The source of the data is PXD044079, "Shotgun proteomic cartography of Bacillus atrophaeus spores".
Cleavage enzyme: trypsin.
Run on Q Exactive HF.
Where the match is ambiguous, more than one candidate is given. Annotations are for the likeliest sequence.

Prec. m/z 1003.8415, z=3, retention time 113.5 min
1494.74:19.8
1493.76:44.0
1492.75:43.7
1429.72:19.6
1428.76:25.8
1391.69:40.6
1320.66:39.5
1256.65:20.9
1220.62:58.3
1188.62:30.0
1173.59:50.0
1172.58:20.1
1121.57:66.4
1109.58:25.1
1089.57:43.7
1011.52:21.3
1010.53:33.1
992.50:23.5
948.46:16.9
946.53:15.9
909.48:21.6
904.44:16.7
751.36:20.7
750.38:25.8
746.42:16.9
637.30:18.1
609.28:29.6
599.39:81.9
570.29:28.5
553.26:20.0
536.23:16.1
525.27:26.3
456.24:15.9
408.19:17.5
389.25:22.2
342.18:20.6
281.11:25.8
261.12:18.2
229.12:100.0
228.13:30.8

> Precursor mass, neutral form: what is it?
3008.503 Da, where the mass equals 3 times (m/z − 1.00728).

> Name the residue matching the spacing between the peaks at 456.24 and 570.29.
A difference of 114.05 is observed; it matches asparagine (N), residue mass 114.04.

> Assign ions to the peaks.
y3+ at 389.25, y5+ at 599.39, y6+ at 746.42, y7+ at 909.48, y8+ at 1010.53, y9+ at 1173.59, y10+ at 1320.66, y11+ at 1391.69, y12+ at 1492.75, y18++ at 1121.57, y20++ at 1220.62, b2+ at 229.12, b4+ at 456.24, b5+ at 570.29, y8-CH4SO+ at 946.53, y12-CH4SO+ at 1428.76, y18-CH4SO++ at 1089.57, y20-CH4SO++ at 1188.62, b5-NH3+ at 553.26, b7-H2O+ at 750.38, b7-NH3+ at 751.36, LN internal at 228.13, PY internal at 261.12, LNN internal at 342.18, PYF internal at 408.19, PYFTQ internal at 637.30, y12+ isotope at 1493.76

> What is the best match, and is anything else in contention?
{"VELNNPTPYFTQLTAFYTYM[Oxidation]PINKK": 0.99}

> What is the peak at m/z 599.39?
At m/z 599.39: y5+, corresponding to the last 5 residues (PINKK), charge 1+.

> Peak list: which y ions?
y3, y5, y6, y7, y8, y9, y10, y11, y12, y18 and y20.